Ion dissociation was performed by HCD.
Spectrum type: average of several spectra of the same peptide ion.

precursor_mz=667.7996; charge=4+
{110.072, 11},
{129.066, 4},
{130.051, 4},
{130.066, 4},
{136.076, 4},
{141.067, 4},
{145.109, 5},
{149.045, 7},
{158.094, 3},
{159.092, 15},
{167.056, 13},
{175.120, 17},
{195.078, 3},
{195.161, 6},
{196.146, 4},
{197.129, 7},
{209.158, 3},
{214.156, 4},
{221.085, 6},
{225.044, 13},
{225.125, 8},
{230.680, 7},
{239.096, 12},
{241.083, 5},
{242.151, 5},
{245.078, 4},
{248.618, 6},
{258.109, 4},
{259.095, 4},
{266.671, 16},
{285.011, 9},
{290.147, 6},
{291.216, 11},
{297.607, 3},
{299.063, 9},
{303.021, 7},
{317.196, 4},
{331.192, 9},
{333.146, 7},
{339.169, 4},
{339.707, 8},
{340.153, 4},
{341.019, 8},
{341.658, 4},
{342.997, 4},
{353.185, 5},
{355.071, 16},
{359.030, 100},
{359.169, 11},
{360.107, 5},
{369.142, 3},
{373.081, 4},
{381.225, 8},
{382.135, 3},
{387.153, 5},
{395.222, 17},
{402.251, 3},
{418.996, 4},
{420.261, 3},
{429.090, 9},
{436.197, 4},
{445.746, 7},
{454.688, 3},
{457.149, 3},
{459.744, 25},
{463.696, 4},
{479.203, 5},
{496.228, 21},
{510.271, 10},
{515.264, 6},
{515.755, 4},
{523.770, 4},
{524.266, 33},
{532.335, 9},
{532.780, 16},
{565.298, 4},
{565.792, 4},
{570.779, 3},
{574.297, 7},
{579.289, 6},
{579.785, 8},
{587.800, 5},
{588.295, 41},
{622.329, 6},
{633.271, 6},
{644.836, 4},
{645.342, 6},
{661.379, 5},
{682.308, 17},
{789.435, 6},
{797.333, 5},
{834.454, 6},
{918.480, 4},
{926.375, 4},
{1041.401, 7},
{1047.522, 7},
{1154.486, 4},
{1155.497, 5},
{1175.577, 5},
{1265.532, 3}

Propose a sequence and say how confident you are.
(itraq4)-K(itraq4)DEQEEQIQLDEDWHS(ph)DR
Chance of being right: 99%
Other candidates: none

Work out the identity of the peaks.
immonium H (110.072); whole tag (145.109); y1-NH3 (158.094); immonium W (159.092); y1 (175.120); b1++ (209.158); QI-CO internal (214.156); EE-H2O internal (241.083); QI internal (242.151); DE internal (245.078); y4-H3PO4++ (248.618); EQ internal (258.109); EE internal (259.095); b2++ (266.671); y2 (290.147); y4++ (297.607); b3++ (331.192); y5-H3PO4++ (341.658); y3-H3PO4 (359.169); DED internal (360.107); EQE-H2O internal (369.142); y5-NH3++ (382.135); EQE internal (387.153); b4++ (395.222); y3 (457.149); b5++ (459.744); y7-H3PO4++ (463.696); y4-H3PO4 (496.228); b6-H2O++ (515.264); b6-NH3++ (515.755); b6++ (524.266); b2 (532.335); b7-H2O++ (579.289); b7-NH3++ (579.785); b7++ (588.295); b8++ (644.836); b8++ iso1 (645.342); b3 (661.379); y5-H3PO4 (682.308); b4 (789.435); y6-H3PO4 (797.333); b5 (918.480); y7-H3PO4 (926.375); y8-H3PO4 (1041.401); b6 (1047.522); y9-H3PO4 (1154.486); y9-H3PO4 iso1 (1155.497); b7 (1175.577)

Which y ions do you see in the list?
y1, y2, y3 and y4.

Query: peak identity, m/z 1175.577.
m/z 1175.577: b7, the first 7 residues (KDEQEEQ), charge 1+.